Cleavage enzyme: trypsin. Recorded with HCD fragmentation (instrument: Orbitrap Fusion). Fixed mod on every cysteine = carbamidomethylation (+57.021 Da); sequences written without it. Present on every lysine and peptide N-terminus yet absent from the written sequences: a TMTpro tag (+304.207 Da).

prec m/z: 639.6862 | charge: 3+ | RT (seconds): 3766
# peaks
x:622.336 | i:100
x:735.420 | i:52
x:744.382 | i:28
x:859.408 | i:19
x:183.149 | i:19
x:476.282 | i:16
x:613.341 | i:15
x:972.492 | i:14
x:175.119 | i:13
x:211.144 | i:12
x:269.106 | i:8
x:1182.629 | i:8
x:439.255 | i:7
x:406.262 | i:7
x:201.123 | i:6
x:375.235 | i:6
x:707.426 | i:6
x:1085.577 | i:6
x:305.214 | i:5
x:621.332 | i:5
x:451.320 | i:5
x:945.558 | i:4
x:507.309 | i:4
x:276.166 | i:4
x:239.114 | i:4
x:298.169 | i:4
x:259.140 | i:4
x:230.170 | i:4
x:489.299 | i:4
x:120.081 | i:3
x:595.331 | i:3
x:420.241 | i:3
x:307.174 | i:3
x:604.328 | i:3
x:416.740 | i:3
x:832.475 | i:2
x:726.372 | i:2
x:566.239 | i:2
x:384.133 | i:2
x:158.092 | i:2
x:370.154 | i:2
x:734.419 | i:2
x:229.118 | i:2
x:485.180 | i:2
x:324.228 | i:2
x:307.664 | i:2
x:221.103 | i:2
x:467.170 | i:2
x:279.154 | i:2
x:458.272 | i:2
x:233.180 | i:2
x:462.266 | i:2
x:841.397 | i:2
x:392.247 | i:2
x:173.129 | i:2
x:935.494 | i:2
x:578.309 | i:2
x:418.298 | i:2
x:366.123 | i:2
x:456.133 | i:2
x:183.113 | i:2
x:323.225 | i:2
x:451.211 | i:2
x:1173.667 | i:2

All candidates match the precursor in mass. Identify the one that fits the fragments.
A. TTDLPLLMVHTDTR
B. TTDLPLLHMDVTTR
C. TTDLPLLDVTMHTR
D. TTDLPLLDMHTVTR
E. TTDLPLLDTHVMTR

Choice D, TTDLPLLDMHTVTR.

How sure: 0.99
Explained peaks: y1 175.119, y2 276.166, y3 375.235, y4 476.282, y5 613.341, y5++ 307.174, y6 744.382, y7 859.408, y8 972.492, y9 1085.577, y10 1182.629, b1 406.262, b2 507.309, b3 622.336, b4 735.420, b5 832.475, b6 945.558, b8 1173.667, y1-NH3 158.092, y2-NH3 259.140, y4-H2O 458.272, y5-H2O 595.331, y5-H2O++ 298.169, y6-H2O 726.372, y7-H2O 841.397, b2-H2O 489.299, b3-H2O 604.328, a4 707.426, int TV-CO 173.129, int TV-H2O 183.113, int LP-CO 183.149, int TV 201.123, int LP 211.144, int HT-H2O 221.103, int DL 229.118, int HT 239.114, int MH 269.106, int LPL 324.228, int MHT 370.154, int DMH 384.133, int DLPL 439.255, int DMHT 485.180, cleaved tag 305.214